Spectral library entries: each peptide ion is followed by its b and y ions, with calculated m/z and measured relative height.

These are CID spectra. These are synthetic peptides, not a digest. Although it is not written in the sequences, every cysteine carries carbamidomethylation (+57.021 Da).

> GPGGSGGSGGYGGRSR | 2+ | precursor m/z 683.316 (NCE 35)
212.103	17	b3
262.151	100	y2
269.124	33	b4
356.156	50	b5
405.204	50	y8++
413.178	33	b6
448.720	17	y9++
470.199	33	b7
477.231	50	y10++
505.742	200	y11++
532.295	67	y5
549.258	117	y12++
577.768	383	y13++
596.260	100	b15++
606.279	999	y14++
614.253	33	b9
654.806	200	y15++
671.274	67	b10
695.358	67	y6
752.380	50	y7
809.401	100	y8
896.433	67	y9
953.455	17	y10
1010.476	33	y11
1104.482	83	b14
1154.530	33	y13
1191.514	150	b15
1211.551	17	y14

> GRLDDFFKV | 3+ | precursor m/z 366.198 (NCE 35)
118.086	30	y1
197.128	20	y3++
214.130	20	b2
221.624	20	b4++
246.181	50	y2
270.663	180	y4++
279.138	150	b5++
327.214	20	b3
328.176	20	y5++
352.672	999	b6++
393.250	799	y3
426.206	20	b7++
442.241	70	b4
490.253	40	b8++
520.282	60	y8++
540.318	130	y4
557.268	130	b5
704.336	20	b6

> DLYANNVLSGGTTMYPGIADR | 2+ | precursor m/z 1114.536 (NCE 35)
361.183	50	y3
531.289	30	y5
628.341	999	y6
691.305	10	b6
790.373	110	b7
791.405	819	y7
903.457	70	b8
918.949	20	y18++
922.445	140	y8
990.489	60	b9
1000.481	80	y19++
1023.493	160	y9
1047.510	30	b10
1124.541	60	y10
1181.562	110	y11
1205.580	60	b12
1238.583	240	y12
1306.627	40	b13
1325.615	330	y13
1437.668	250	b14
1438.699	450	y14
1537.768	40	y15
1600.731	450	b15
1651.811	30	y16
1765.854	20	y17
1867.890	80	b18
1938.927	20	b19

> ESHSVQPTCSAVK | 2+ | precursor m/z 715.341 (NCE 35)
441.173	50	b4
540.241	250	b5
557.235	50	b10++
564.281	100	y5
607.303	999	y11++
642.288	100	b12++
650.819	450	y12++
665.329	200	y6
668.300	599	b6
762.381	799	y7
890.440	450	y8
989.508	250	y9
1076.541	400	y10
1113.463	100	b10

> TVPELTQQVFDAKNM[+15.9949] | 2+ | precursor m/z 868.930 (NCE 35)
280.096	20	y2
408.191	40	y3
479.228	40	y4
594.255	60	y5
741.324	90	y6
769.409	999	b7
840.392	40	y7
968.451	20	y8
996.536	40	b9
1096.509	20	y9
1143.604	30	b10
1197.557	30	y10
1258.631	30	b11
1310.641	10	y11
1329.668	40	b12
1457.763	30	b13
1536.736	10	y13

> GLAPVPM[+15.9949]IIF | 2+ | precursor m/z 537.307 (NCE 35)
166.086	90	y1
171.113	20	b2
242.150	100	b3
279.170	30	y2
339.203	20	b4
392.254	50	y3
438.271	789	b5
636.343	999	y5
682.359	60	b7
735.411	20	y6
795.443	90	b8
832.464	170	y7
908.527	250	b9

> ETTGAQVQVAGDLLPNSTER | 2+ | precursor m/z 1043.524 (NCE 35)
588.262	10	b6
606.284	20	y5
687.331	30	b7
703.337	999	y6
815.389	30	b8
816.421	210	y7
914.458	70	b9
928.479	20	y18++
929.505	80	y8
985.495	60	b10
1101.553	220	y10
1157.543	30	b12
1172.591	220	y11
1270.627	90	b13
1271.659	120	y12
1383.711	400	b14
1399.718	140	y13
1498.786	70	y14
1626.845	20	y15
1681.839	10	b17

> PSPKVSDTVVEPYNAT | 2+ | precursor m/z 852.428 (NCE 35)
305.146	12	y3
410.240	25	b4
468.209	25	y4
509.308	37	b5
565.262	542	y5
596.340	37	b6
618.827	12	b12++
694.304	197	y6
700.359	111	b13++
711.367	86	b7
711.859	49	y13++
757.380	148	b14++
760.386	271	y14++
792.899	974	b15++
793.373	321	y7
803.902	49	y15++
812.415	99	b8
892.441	25	y8
911.483	197	b9
993.489	62	y9
1010.552	518	b10
1108.516	12	y10
1139.594	999	b11
1195.548	37	y11
1236.647	74	b12
1399.710	49	b13
1519.764	12	y14